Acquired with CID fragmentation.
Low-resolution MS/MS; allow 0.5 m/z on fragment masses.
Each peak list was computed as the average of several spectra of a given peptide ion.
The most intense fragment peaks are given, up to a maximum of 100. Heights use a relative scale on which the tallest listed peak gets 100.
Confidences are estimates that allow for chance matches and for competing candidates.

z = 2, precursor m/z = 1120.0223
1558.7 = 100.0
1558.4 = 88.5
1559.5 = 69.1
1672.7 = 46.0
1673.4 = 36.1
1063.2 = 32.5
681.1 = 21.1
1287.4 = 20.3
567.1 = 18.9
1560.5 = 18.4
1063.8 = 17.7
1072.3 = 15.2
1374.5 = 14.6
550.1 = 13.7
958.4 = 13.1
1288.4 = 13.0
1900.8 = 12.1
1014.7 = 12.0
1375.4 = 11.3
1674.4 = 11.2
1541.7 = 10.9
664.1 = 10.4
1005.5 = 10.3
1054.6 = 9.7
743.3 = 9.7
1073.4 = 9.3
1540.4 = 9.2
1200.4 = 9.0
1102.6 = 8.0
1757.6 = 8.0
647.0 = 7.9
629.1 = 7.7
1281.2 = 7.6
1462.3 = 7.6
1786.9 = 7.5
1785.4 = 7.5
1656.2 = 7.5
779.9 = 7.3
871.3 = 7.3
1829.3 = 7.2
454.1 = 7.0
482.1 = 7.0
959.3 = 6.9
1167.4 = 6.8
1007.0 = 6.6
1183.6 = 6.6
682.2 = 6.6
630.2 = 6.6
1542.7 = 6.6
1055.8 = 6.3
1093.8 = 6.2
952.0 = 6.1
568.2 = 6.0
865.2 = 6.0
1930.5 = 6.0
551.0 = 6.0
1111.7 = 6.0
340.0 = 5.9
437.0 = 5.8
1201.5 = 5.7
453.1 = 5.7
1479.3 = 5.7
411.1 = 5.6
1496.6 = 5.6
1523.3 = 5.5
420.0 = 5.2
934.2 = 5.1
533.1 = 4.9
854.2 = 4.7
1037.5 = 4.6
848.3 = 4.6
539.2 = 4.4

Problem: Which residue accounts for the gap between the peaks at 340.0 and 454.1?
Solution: Observed difference: 114.1. Matching residue: asparagine (N). Residue mass: 114.0.

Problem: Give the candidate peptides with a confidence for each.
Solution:
1. NPQNINPSSSQNSQNFATYK - secure, 99%

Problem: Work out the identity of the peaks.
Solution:
  340.0 b3
  411.1 y3
  437.0 b4-17
  454.1 b4
  482.1 y4
  539.2 a5
  550.1 b5-17
  551.0 b5-17 M+1
  567.1 b5
  568.2 b5 M+1
  629.1 y5
  664.1 b6-17
  681.1 b6
  682.2 b6 M+1
  743.3 y6
  779.9 y14^2
  848.3 b8-17
  854.2 y7-17
  865.2 b8
  871.3 y7
  934.2 b9-18
  958.4 y8
  959.3 y8 M+1
  1005.5 y18-18^2
  1014.7 y18^2
  1063.2 y19^2
  1072.3 y9
  1073.4 y9 M+1
  1167.4 b11
  1200.4 y10
  1201.5 y10 M+1
  1287.4 y11
  1288.4 y11 M+1
  1374.5 y12
  1375.4 y12 M+1
  1496.6 b14
  1558.7 y14
  1559.5 y14 M+1
  1672.7 y15
  1757.6 b16

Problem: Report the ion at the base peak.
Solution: The peak at m/z 1558.7 is the ion y14, which here means the last 14 residues (PSSSQNSQNFATYK), charge 1+.

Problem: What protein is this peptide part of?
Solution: Glutamate receptor 2 (Gria2, P19491), residues 851 to 870.